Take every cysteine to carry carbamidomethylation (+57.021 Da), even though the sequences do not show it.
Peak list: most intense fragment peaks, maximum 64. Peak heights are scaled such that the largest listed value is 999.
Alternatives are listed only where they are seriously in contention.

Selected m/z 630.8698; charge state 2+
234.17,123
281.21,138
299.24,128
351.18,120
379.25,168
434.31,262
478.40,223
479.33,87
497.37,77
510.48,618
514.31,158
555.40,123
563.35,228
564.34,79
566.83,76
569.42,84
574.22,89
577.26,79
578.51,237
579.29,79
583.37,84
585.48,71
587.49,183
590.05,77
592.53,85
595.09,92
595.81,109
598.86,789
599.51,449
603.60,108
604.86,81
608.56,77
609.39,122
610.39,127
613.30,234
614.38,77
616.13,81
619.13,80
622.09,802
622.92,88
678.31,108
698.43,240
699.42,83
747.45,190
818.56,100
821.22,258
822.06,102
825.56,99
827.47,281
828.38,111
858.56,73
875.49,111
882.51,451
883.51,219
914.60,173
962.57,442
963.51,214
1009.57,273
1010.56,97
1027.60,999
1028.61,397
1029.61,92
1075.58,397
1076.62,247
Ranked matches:
1. GKLSQLAESLKS (99%)
Calculated mass: 1259.7085 Da; Precursor mass error: +13.1 ppm; Share of listed intensity explained: 51%; Backbone bonds with an ion: 8 of 11; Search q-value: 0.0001; Residues the ladder does not order: G1-K2, L6-A7, K11-S12
Assignments:
234.17,y2
281.21,b3-H2O
299.24,b3
434.31,y4
497.37,b5-NH3
514.31,b5
563.35,y5
564.34,y5+i
609.39,b6-H2O
610.39,b6-NH3
622.09,precursor-H2O^2
698.43,b7
699.42,b7+i
747.45,y7
827.47,b8
828.38,b8+i
858.56,y8-NH3
875.49,y8
914.60,b9
962.57,y9
963.51,y9+i
1009.57,b10-H2O
1027.60,b10
1028.61,b10+i
1075.58,y10
1076.62,y10+i

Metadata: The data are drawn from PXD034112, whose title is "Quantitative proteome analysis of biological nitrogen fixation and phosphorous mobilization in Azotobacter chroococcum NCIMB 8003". Digestion enzyme: trypsin. The instrument was Orbitrap Fusion, and the fragmentation method was CID. The fragment scans are low resolution (about ±0.5 m/z).